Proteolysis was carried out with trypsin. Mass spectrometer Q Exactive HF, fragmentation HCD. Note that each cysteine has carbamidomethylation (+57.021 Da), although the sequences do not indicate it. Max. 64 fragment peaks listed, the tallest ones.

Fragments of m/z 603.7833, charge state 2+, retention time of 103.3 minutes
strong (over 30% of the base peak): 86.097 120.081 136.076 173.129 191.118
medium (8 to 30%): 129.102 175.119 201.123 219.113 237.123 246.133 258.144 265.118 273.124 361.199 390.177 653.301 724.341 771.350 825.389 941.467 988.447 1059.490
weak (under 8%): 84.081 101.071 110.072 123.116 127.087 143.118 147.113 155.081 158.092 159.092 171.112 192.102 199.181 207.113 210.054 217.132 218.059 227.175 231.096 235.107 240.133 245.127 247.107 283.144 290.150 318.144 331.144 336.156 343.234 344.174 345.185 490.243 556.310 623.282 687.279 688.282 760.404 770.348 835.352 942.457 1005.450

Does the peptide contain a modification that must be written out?
None.

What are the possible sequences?
FAYTAYEWR - 99%

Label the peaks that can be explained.
120.081 imm F; 136.076 imm Y; 191.118 a2; 219.113 b2; 361.199 y2; 825.389 y6; 724.341 y5; 988.447 y7; 175.119 y1; 653.301 y4; 1059.490 y8; 237.123 int(YT-CO); 265.118 int(YT); 318.144 int(AYT-H2O); 235.107 int(AY); 207.113 int(AY-CO); 344.174 y2-NH3; 159.092 imm W; 336.156 int(AYT); 158.092 y1-NH3; 247.107 int(YT-H2O); 490.243 y3

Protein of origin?
Uncharacterized protein (C46G7.2, O02141, Caenorhabditis elegans), residues 195 to 203.

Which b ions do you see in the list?
b2.

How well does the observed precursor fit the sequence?
Calculated m/z 603.7826 implies an error of +1.2 ppm.